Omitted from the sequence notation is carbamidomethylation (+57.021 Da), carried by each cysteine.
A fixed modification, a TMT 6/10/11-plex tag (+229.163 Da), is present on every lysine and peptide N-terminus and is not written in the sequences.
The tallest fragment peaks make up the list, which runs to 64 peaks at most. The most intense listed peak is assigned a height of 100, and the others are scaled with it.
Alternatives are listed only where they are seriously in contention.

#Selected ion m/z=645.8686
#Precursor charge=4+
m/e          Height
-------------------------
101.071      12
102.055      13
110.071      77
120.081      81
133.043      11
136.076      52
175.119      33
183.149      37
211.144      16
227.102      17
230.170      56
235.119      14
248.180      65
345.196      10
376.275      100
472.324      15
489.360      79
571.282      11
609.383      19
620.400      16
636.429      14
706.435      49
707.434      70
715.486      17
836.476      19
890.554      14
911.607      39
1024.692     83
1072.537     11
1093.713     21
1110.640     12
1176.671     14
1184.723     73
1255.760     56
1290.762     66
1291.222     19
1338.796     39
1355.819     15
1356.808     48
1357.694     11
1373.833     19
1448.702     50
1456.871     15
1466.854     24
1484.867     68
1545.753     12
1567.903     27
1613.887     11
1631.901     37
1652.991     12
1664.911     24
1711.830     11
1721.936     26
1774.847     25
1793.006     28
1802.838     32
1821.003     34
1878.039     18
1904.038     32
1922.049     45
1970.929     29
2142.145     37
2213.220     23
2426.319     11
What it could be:
1) AGKPVICATQM[+15.9949]LESMIK (99%)
Mods: oxidation on M11 | Chemical formula: C104[13C]12H201N24[15N]3O31S3 | Calculated mass: 2579.4458 Da | Precursor mass error: -0.2 ppm | Matched intensity: 44% | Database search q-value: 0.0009 | Source protein: Pyruvate kinase PKM (PKM, P14618) | Position in protein: 320-336 | Organism: Homo sapiens | Stretches of unproven order: A1-K3, P4-V5
Fragment ions:
- y1 +K, 376.275
- y2 +I, 489.360
- y3 +M, 620.400
- y4 +S, 707.434
- y5 +E, 836.476
- b3 +AGK, 715.486
- b5 +PV, 911.607
- b6 +I, 1024.692
- b7 +C, 1184.723
- b8 +A, 1255.760
- b9 +T, 1356.808
- b10 +Q, 1484.867
- b11 +M[+15.9949], 1631.901
- b9-H2O, 1338.796
- b10-H2O, 1466.854
- b11-CH4SO, 1567.903
- b11-H2O, 1613.887
- a10, 1456.871
- Imm-Q, 101.071
- Imm-E, 102.055
- Imm-C(cam), 133.043
- whole tag, 230.170

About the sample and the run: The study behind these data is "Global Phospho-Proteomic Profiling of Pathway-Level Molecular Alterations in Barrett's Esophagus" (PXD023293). Sample from Homo sapiens. Proteins were cut into peptides with trypsin. Instrument | Q Exactive HF-X. Where isotope peaks gave a fragment's charge, it was converted to its singly charged m/z.